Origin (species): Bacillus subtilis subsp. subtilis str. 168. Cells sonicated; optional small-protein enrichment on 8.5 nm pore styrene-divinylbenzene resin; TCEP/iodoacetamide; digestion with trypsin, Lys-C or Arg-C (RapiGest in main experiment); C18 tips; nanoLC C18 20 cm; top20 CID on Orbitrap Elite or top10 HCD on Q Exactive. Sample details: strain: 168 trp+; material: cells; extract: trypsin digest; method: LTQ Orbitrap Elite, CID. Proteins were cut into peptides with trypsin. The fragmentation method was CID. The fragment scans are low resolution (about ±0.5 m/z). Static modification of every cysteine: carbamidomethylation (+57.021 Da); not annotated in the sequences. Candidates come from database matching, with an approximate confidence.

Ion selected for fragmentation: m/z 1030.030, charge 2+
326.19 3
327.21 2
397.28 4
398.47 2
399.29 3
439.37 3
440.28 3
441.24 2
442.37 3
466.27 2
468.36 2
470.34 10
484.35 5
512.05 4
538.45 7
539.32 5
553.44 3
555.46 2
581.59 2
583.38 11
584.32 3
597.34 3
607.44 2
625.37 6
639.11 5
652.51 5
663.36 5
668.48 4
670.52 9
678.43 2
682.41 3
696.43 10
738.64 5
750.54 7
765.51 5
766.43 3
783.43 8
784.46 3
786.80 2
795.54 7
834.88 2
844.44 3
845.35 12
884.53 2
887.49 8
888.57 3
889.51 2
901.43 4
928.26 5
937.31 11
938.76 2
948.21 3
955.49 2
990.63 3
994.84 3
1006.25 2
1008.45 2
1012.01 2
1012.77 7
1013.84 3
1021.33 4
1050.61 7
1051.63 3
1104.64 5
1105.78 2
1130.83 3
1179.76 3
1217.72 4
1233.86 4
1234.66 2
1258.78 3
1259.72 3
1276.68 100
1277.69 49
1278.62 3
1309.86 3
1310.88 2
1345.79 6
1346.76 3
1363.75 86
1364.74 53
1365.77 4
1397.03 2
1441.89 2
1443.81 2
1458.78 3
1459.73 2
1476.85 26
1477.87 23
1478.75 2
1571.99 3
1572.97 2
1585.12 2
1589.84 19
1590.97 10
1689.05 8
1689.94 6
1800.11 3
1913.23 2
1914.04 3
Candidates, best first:
  ADAIVLLSPEYHSGMSGALK: 65%
  ADAIVLISPEYHSGMSGALK: 35%
Leucine and isoleucine cannot be told apart here.
Observed mass: 2058.045 Da
Ion assignments for the first candidate: 442.37 (a5+) | 470.34 (b5+) | 555.46 (a6+) | 583.38 (b6+) | 584.32 (b6+ 13C) | 663.36 (y7+) | 668.48 (a7+) | 678.43 (b7-H2O+) | 682.41 (y13++) | 696.43 (b7+) | 750.54 (y8+) | 765.51 (b8-H2O+) | 766.43 (b8-H2O+ 13C) | 783.43 (b8+) | 784.46 (b8+ 13C) | 795.54 (y15++) | 845.35 (y16++) | 887.49 (y9+) | 888.57 (y9+ 13C) | 937.31 (y18++) | 1050.61 (y10+) | 1051.63 (y10+ 13C) | 1179.76 (y11+) | 1276.68 (y12+) | 1277.69 (y12+ 13C) | 1309.86 (b12+) | 1310.88 (b12+ 13C) | 1363.75 (y13+) | 1364.74 (y13+ 13C) | 1458.78 (y14-H2O+) | 1476.85 (y14+) | 1477.87 (y14+ 13C) | 1589.84 (y15+) | 1590.97 (y15+ 13C) | 1689.05 (y16+) | 1689.94 (y16+ 13C)